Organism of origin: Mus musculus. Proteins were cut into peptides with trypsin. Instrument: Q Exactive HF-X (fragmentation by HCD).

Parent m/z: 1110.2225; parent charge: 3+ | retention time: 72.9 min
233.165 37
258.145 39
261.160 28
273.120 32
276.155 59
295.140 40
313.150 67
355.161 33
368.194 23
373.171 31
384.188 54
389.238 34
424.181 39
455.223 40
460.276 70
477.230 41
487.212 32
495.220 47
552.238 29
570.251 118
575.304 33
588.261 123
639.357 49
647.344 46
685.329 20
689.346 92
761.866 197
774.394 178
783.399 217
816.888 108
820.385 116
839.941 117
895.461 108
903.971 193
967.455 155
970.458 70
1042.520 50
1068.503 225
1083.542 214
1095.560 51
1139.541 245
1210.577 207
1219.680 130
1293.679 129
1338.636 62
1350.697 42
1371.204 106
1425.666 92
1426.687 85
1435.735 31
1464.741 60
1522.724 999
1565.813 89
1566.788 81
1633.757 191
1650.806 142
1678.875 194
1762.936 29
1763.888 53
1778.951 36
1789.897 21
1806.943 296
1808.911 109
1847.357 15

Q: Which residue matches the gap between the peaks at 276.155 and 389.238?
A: The gap comes to 113.083. The residue that fits is leucine or isoleucine (L/I), residue mass 113.084.

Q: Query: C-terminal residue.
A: Lysine (K).

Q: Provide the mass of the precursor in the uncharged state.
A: The calculation (m/z − 1.00728) × 3 returns 3327.646 Da.

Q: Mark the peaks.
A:
| m/z | ion |
|---|---|
| 258.145 | a3 |
| 273.120 | internal-GNT |
| 276.155 | y2 |
| 295.140 | internal-SQP-H2O |
| 313.150 | internal-SQP |
| 355.161 | b4-H2O |
| 373.171 | b4 |
| 384.188 | internal-PSQA |
| 389.238 | y3 |
| 455.223 | internal-PSQAA |
| 460.276 | y4 |
| 487.212 | internal-PSSSQ |
| 570.251 | b6-H2O |
| 575.304 | y5 |
| 588.261 | b6 |
| 647.344 | b12++ |
| 689.346 | y6 |
| 761.866 | y14++ |
| 774.394 | b15-H2O++ |
| 783.399 | b15++ |
| 816.888 | y15-H2O++ |
| 820.385 | y7 |
| 839.941 | b16++ |
| 895.461 | b17-NH3++ |
| 903.971 | b17++ |
| 967.455 | y8 |
| 970.458 | b9 |
| 1068.503 | y9 |
| 1083.542 | b10 |
| 1095.560 | b21++ |
| 1139.541 | y10 |
| 1210.577 | y11 |
| 1293.679 | b12 |
| 1338.636 | y12 |
| 1350.697 | b13 |
| 1371.204 | y25++ |
| 1425.666 | y13 |
| 1426.687 | b27-NH3++ |
| 1464.741 | b14 |
| 1522.724 | y14 |
| 1633.757 | y15-NH3 |
| 1678.875 | b16 |
| 1789.897 | b17-NH3 |
| 1806.943 | b17 |

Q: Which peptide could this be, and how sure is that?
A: TPSSSQPERLPIGNTIQPSQAATFMNDAIEK 0.99

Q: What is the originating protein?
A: U4/U6 small nuclear ribonucleoprotein Prp3 (Prpf3, Q922U1), residues 172 to 202.

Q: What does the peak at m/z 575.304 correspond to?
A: The peak at m/z 575.304 is y5: the last 5 residues (DAIEK), charge 1+.